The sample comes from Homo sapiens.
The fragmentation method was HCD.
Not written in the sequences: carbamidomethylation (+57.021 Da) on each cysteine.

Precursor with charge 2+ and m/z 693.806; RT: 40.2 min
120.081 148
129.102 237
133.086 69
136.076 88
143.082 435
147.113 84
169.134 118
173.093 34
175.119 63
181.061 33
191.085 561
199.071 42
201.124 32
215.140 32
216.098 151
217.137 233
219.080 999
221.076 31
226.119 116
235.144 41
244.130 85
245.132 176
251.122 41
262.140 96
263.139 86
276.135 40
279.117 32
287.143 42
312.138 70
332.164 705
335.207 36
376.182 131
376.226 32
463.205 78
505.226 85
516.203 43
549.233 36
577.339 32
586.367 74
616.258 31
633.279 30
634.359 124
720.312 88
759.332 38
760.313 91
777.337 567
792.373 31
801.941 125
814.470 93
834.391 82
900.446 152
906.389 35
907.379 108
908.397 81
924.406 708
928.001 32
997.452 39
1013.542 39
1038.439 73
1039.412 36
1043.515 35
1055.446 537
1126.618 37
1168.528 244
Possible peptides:
- SMIMFGSQENKD (99%)
Modified residues: none
Elemental formula: C57H91N15O21S2
Protein match: E3 ubiquitin-protein ligase UBR5 (UBR5, O95071)
Location: 1341-1352
Precursor neutral mass: 1385.597 Da
Stretches of unproven order: S1-M2, K11-D12
Fragment matches: imm F = 120.08 | a(2) = 191.09 | internal SQ = 216.10 | internal MI-CO = 217.14 | b(2) = 219.08 | y(2)-H2O = 244.13 | internal MI = 245.13 | internal MF-CO = 251.12 | y(2) = 262.14 | internal MF = 279.12 | b(3) = 332.16 | y(3) = 376.18 | b(4) = 463.21 | y(4) = 505.23 | y(5)-NH3 = 616.26 | y(5) = 633.28 | y(6) = 720.31 | y(7)-H2O = 759.33 | y(7)-NH3 = 760.31 | y(7) = 777.34 | y(8)-H2O = 906.39 | y(8)-NH3 = 907.38 | y(8) = 924.41 | y(9) = 1055.45 | y(10) = 1168.53